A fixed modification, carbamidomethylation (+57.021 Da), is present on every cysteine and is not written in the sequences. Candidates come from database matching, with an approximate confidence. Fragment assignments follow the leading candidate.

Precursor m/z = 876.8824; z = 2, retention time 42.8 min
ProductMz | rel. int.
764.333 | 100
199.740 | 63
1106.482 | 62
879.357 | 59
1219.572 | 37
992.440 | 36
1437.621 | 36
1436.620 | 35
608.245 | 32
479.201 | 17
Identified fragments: y4 (479.201); y5 (608.245); y7 (764.333); y8 (879.357); y9 (992.440); y10 (1106.482); y11 (1219.572); y13 (1436.620); y13 13C (1437.621)
Possible peptides:
* STQGCLNLDGVECSGR, probability 99%
Calculated mass: 1751.7567 Da
Precursor mass error: -3.7 ppm
Intensity explained: 87%
Backbone bonds with an ion: 8 of 15
From protein: Integrin beta-2 (ITGB2, P32592)
Taxon: Bos taurus
Observed mass: 1751.750 Da
Residues the ladder does not order: S1-Q3, G4-C5, G10-V11, C13-R16

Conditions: The sample analysed here came from Bos taurus. Cells incubated 12 h in RPMI with 20% EV-depleted FCS; EV isolated from supernatant by ultracentrifugation, trypsin-digested; nanoLC-MS/MS on Q Exactive HF with Ultimate 3000; label-free quantification in Progenesis QI, Mascot search. The sample: strain: TBL20 (BL20 infected with Theileria annulata Hissar); material: extracellular vesicles from culture supernatant; treatment: Theileria annulata infection; time: 12 hours conditioning; medium: RPMI with 20% EV-depleted fetal calf serum; extract: ultracentrifugation EV pellet, tryptic digest. The protease used was trypsin.